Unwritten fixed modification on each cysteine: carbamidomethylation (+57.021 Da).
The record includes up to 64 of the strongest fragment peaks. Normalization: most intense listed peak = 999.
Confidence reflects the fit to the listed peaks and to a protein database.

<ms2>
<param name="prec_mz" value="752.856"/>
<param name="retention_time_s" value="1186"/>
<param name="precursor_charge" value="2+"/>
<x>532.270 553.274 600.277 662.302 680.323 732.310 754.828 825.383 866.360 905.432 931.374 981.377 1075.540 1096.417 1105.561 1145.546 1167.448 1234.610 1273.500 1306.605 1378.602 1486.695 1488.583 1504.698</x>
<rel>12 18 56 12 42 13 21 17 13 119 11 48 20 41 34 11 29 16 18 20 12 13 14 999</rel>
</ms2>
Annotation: 600.277 b6 | 680.323 y6 | 825.383 b8 | 905.432 y8 | 1075.540 y10 | 1306.605 y12 | 1504.698 p
Possible peptides:
  PTACGLPQPYDASK, fairly high, 85%
PTMs: only the fixed ones
Molecular formula: C65H101N17O22S
Calculated monoisotopic mass: 1503.7028 Da
Bonds covered: 4 of 13
Species: Periconia digitata
Measured neutral mass: 1503.697 Da
Peptide ends: one end was not made by the enzyme
Residues whose order the peaks leave open: P1-T2, A3-C4, G5-L6, P7-Q8, P9-K14

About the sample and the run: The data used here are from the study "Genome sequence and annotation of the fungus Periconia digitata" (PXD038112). The sample was taken from Periconia digitata. Recorded for this sample: strain: Y3 (CNCM I-4278); material: mycelium. Protease used: trypsin. The instrument used was timsTOF Pro.